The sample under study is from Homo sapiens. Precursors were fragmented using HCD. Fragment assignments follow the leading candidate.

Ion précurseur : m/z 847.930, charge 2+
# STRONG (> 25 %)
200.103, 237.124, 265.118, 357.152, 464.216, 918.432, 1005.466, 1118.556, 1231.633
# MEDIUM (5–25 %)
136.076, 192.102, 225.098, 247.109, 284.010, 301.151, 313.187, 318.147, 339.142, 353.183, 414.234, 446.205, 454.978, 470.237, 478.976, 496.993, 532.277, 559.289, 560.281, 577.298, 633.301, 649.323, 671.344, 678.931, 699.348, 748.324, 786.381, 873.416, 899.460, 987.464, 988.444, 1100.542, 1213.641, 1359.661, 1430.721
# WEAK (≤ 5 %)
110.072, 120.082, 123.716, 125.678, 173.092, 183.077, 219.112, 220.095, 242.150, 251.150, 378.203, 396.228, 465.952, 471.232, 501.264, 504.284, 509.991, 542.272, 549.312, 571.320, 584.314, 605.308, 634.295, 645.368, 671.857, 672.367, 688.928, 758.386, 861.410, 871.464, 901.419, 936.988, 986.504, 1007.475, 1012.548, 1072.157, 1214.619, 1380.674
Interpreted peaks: {"imm(H)": 110.072, "imm(Y)": 136.076, "TA internal": 173.092, "AQ internal": 200.103, "y2": 220.095, "HS internal": 225.098, "a2": 237.124, "QL internal": 242.150, "b2-H2O": 247.109, "LH internal": 251.150, "b2": 265.118, "TAQ internal": 301.151, "AQL internal": 313.187, "b3-H2O": 318.147, "y3-H2O": 339.142, "y3": 357.152, "TAQL internal": 414.234, "b4-H2O": 446.205, "b4": 464.216, "y4": 470.237, "b5-H2O": 559.289, "b5": 577.298, "y5": 633.301, "y12-H2O(2+)": 671.344, "b6-H2O": 672.367, "y6": 748.324, "y7": 861.410, "y8": 918.432, "y9-H2O": 987.464, "y9-NH3": 988.444, "y9": 1005.466, "y10-H2O": 1100.542, "y10": 1118.556, "y11-NH3": 1214.619, "y11": 1231.633, "y13": 1430.721}
Top candidate: YTAQLLSGLDYLHSN
Est. probability: 90%
Close rivals: none found
Chemical formula: C76H115N19O25; Share of listed intensity explained: 74%; Bond coverage: 11 of 14; Protein's organism: Homo sapiens; Residues the ladder does not order: Y1-T2, A3-Q4, S14-N15